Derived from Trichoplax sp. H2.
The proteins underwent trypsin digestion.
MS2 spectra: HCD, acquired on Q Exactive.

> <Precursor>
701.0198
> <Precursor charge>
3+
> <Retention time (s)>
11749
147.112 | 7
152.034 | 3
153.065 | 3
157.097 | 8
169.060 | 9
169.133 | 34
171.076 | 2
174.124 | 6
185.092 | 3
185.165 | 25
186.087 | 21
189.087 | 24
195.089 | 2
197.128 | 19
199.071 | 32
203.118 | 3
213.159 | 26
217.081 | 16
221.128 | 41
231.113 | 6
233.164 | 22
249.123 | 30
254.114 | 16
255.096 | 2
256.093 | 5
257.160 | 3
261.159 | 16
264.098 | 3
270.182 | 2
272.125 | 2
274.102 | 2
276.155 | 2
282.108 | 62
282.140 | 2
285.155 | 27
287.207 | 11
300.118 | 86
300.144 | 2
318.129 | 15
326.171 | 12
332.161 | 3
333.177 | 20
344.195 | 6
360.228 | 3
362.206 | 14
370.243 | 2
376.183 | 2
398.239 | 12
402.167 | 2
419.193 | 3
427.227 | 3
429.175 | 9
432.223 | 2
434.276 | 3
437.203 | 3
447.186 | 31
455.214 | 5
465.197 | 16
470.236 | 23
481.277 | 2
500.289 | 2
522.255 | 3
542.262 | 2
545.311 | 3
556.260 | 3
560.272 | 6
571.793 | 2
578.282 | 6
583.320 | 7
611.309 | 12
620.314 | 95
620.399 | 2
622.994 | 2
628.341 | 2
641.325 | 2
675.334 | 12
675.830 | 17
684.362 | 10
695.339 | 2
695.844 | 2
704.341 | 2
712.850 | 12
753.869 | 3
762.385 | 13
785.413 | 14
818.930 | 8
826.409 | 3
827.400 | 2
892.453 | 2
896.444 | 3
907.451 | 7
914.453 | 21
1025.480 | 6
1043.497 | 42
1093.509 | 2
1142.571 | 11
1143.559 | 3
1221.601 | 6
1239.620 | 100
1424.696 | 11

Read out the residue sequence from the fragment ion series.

The precursor has m/z 701.0198 and charge 3+, which gives a neutral mass of 2100.038 Da.

y ladder as read from the C-terminus, with water plus a proton (19.018) as the base:
y1 147.112: +128.094 = K
y2 276.155: +129.043 = E
y3 333.177: +57.022 = G
y4 470.236: +137.059 = H
y5 583.320: +113.084 = L/I
y6 684.362: +101.042 = T
y7 785.413: +101.051 = T
y8 914.453: +129.040 = E
y9 1043.497: +129.044 = E
y10 1142.571: +99.074 = V
y11 1239.620: +97.049 = P
y13 1424.696: +185.076 = possibly A + N, or G + Q (order not shown)
Last y ion to whole peptide (MH+): 676.35 = a gap, not read here

Starting from a proton (1.007), the b series reads from the N-terminus:
b2 217.081: +216.074 = possibly D + T, or E + S (order not shown)
b3 318.129: +101.048 = T
b4 465.197: +147.068 = F
b5 578.282: +113.085 = L/I

Across the two ladders, b 578.282 to the complement of y 1424.696: 99.07 = V

The steps fix {216.074}TFLV{185.076}PVEETTLHGEK, where a mass stands for residues that they leave open. Mass does not tell L from I, so L stands for either.

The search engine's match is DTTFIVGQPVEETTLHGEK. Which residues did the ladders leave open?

216.074 Da is DT, whose residues add up to 216.075.
185.076 Da is GQ, whose residues add up to 185.080.
The whole peptide comes to 2100.038 Da, against 2100.038 measured.

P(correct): 0.99
Ion assignments:
147.11 → y1
157.10 → VG internal
169.13 → PV-CO internal
185.17 → IV-CO internal
186.09 → GQ internal
189.09 → a2
195.09 → HG internal
197.13 → PV internal
199.07 → b2-H2O
213.16 → IV internal
217.08 → b2
221.13 → TF-CO internal
231.11 → TF-H2O internal
233.16 → FI-CO internal
249.12 → TF internal
261.16 → FI internal
270.18 → IVG internal
276.16 → y2
285.16 → VGQ internal
300.12 → b3-H2O
318.13 → b3
326.17 → PVE internal
333.18 → y3
344.20 → TFI-H2O internal
360.23 → FIV internal
362.21 → TFI internal
398.24 → IVGQ internal
437.20 → a4
447.19 → b4-H2O
455.21 → PVEE internal
465.20 → b4
470.24 → y4
522.26 → y9^2
556.26 → PVEET internal
560.27 → b5-H2O
571.79 → y10^2
578.28 → b5
583.32 → y5
611.31 → y11-H2O^2
620.31 → y11^2
675.33 → y12-H2O^2
675.83 → y12-NH3^2
684.36 → y6
695.34 → precursor-NH3^3
704.34 → y13-NH3^2
712.85 → y13^2
753.87 → y14-NH3^2
762.39 → y14^2
785.41 → y7
818.93 → y15^2
892.45 → y16^2
896.44 → y8-H2O
914.45 → y8
1025.48 → y9-H2O
1043.50 → y9
1142.57 → y10
1221.60 → y11-H2O
1239.62 → y11
1424.70 → y13